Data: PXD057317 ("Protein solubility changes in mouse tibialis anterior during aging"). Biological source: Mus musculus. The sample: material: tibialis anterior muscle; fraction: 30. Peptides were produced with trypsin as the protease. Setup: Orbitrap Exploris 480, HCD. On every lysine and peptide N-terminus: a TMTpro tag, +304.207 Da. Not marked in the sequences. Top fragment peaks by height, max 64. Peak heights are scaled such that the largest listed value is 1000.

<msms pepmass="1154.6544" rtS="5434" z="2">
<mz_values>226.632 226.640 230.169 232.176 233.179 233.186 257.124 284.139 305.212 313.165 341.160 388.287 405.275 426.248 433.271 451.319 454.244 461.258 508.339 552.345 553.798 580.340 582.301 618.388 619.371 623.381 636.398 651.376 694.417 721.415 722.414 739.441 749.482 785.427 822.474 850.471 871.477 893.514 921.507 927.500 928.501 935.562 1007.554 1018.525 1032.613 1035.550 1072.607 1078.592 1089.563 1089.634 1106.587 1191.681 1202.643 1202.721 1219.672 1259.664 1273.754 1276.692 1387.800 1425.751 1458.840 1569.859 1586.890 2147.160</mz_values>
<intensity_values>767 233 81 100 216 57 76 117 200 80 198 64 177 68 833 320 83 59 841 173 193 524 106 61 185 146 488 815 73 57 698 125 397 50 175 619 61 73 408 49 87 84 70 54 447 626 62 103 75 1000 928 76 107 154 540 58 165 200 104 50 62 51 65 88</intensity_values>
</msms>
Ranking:
* QFAAQANAIGPWIQGK [near certain, 99%]
Molecular formula: C94[13C]14H168N24[15N]4O27 | Backbone bonds with an ion: 15 of 15
Annotated peaks: {"int. ANA": 257.124, "int. PW": 284.139, "tag ion": 305.212, "int. GPW": 341.160, "a1+": 405.275, "b1+": 433.271, "y1+": 451.319, "int. IGPW": 454.244, "y2+": 508.339, "a2+": 552.345, "b2+": 580.340, "int. PWIQG": 582.301, "y3-H2O+": 618.388, "y3-NH3+": 619.371, "a3+": 623.381, "y3+": 636.398, "b3+": 651.376, "a4+": 694.417, "b4+": 722.414, "y4+": 749.482, "a5+": 822.474, "b5+": 850.471, "a6+": 893.514, "b6+": 921.507, "y5+": 935.562, "a7+": 1007.554, "b7-NH3+": 1018.525, "y6+": 1032.613, "b7+": 1035.550, "y7-NH3+": 1072.607, "a8+": 1078.592, "b8-NH3+": 1089.563, "y7+": 1089.634, "b8+": 1106.587, "a9+": 1191.681, "b9-NH3+": 1202.643, "y8+": 1202.721, "b9+": 1219.672, "b10-NH3+": 1259.664, "y9+": 1273.754, "b10+": 1276.692, "y10+": 1387.800, "y11+": 1458.840, "y12-NH3+": 1569.859, "y12+": 1586.890}